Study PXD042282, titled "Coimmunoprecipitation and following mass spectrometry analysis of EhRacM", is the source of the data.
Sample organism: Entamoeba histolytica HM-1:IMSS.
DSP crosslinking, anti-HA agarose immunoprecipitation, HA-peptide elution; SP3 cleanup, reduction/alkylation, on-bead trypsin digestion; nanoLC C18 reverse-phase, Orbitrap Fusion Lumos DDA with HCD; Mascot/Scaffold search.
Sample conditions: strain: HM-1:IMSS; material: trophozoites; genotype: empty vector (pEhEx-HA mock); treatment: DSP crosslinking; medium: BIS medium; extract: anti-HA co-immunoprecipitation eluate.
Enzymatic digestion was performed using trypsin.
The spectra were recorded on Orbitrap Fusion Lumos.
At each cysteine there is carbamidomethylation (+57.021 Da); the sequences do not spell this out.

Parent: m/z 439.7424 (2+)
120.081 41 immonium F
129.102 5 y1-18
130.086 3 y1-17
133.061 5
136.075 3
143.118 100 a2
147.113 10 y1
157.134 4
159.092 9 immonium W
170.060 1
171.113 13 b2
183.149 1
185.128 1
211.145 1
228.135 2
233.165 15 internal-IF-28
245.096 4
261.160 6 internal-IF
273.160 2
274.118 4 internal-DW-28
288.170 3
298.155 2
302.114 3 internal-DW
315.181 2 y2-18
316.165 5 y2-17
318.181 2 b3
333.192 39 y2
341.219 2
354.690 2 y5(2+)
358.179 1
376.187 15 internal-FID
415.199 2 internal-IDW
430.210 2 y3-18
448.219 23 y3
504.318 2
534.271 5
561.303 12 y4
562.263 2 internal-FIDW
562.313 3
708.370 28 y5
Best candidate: GIFIDWK
Chance of being right: 0.99
Elemental formula: C44H63N9O10
Theoretical neutral mass: 877.4698 Da
Error: +0.5 ppm
Explained intensity: 89%
Bonds covered: 5 of 6
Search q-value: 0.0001
Source protein: ADF-H domain-containing protein (EHI_118750, C4LYM3)
Location: 72-78
Observed mass: 877.470 Da
Residues whose order the peaks leave open: G1-I2